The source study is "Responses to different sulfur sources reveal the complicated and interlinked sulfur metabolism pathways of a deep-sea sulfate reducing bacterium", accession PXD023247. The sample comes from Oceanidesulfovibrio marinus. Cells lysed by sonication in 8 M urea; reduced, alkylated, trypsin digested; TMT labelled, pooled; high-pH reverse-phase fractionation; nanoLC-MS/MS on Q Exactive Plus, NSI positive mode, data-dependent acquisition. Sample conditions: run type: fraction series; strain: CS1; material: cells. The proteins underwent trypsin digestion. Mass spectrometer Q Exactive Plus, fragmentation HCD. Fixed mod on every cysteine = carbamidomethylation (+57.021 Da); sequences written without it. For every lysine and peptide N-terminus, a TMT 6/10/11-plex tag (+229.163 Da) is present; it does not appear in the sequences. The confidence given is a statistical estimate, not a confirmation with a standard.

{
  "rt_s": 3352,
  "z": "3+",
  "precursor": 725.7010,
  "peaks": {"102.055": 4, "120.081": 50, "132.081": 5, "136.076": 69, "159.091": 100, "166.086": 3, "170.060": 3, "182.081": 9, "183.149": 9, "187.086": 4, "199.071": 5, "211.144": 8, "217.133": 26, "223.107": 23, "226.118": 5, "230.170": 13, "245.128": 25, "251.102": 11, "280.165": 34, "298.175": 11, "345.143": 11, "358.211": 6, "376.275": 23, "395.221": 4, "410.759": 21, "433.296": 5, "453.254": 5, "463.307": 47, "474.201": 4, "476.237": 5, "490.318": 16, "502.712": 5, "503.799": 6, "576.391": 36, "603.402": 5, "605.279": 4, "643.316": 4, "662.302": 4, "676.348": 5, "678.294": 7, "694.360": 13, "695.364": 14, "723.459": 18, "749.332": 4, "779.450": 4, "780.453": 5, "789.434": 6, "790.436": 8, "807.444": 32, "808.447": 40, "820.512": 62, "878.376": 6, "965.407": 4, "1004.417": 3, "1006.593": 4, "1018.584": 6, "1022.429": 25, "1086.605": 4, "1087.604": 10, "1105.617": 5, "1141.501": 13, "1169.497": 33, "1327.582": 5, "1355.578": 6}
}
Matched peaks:
* 102.055 = imm. E
* 120.081 = imm. F
* 159.091 = imm. W
* 217.133 = internal-PF-28
* 230.170 = cleaved tag
* 245.128 = internal-PF
* 358.211 = internal-PFL
* 376.275 = y1
* 410.759 = y5(2+)
* 463.307 = y2
* 476.237 = b2
* 503.799 = y6(2+)
* 576.391 = y3
* 605.279 = b3
* 662.302 = b4
* 723.459 = y4
* 749.332 = b5
* 820.512 = y5
* 878.376 = b6
* 965.407 = b7
* 1004.417 = b8-18
* 1006.593 = y6
* 1022.429 = b8
* 1141.501 = a9
* 1169.497 = b9
* 1327.582 = a10
* 1355.578 = b10
Assignment: MDEGSESGFWPFLSK (prob. 99%)
Modifications: only the fixed ones; Elemental formula: C94[13C]8H149N19[15N]2O29S; Mass error: +2.4 ppm; Cleavages seen: 13 of 14; Protein: HlyC/CorC family transporter (DQK91_20820, A0A6P1ZA33); Residues: 1-15; Organism: Oceanidesulfovibrio marinus; Precursor neutral mass: 2174.081 Da; Order taken from the database: M1-D2